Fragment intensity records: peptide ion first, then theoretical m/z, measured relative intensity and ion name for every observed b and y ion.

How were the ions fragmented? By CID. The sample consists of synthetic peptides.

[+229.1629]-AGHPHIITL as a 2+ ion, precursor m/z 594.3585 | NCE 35
233.150	2	y2
346.234	1	y3
358.229	1	b2
365.203	39	b5^2
421.745	84	b6^2
478.287	100	b7^2
495.288	36	b3
528.811	16	b8^2
693.429	17	y6
729.399	7	b5
842.483	5	b6

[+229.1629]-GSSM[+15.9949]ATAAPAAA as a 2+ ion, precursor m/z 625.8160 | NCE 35
329.182	48	y4
400.219	13	y5
471.256	2	y6
572.304	11	y7
608.291	22	b4
780.376	4	b6
851.413	22	b7
922.450	100	b8

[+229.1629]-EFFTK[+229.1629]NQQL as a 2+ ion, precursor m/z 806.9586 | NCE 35
359.213	20	b1
506.281	13	b2
556.331	7	b5^2
613.353	13	b6^2
653.350	7	b3
677.382	27	b7^2
741.411	100	b8^2
859.520	7	y5
960.568	13	y6
1107.636	13	y7
1254.704	13	y8

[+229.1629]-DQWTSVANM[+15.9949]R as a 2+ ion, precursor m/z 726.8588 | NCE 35
322.154	5	y2
345.197	100	b1
436.197	7	y3
473.256	50	b2
490.735	9	y8^2
507.234	14	y4
606.303	7	y5
659.335	95	b3
693.335	39	y6
760.383	41	b4
794.383	39	y7
847.415	36	b5
946.483	70	b6
980.462	43	y8
1017.520	73	b7
1108.520	75	y9
1131.563	39	b8
1278.599	14	b9

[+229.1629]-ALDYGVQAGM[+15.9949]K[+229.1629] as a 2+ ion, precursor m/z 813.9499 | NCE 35
301.207	9	b1
376.276	9	y1
414.291	9	b2
523.311	2	y2
529.318	100	b3
580.333	9	y3
651.370	10	y4
663.850	7	y10^2
692.382	15	b4
749.403	13	b5
779.428	11	y5
848.472	22	b6
878.497	4	y6
935.518	11	y7
976.530	18	b7
1047.567	13	b8
1098.582	57	y8
1104.589	7	b9
1213.608	8	y9
1251.624	3	b10
1326.693	8	y10

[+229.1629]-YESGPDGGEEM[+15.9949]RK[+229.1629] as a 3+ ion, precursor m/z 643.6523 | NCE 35
522.276	12	b2
526.274	62	y7^2
704.340	12	y11^2
878.409	100	b6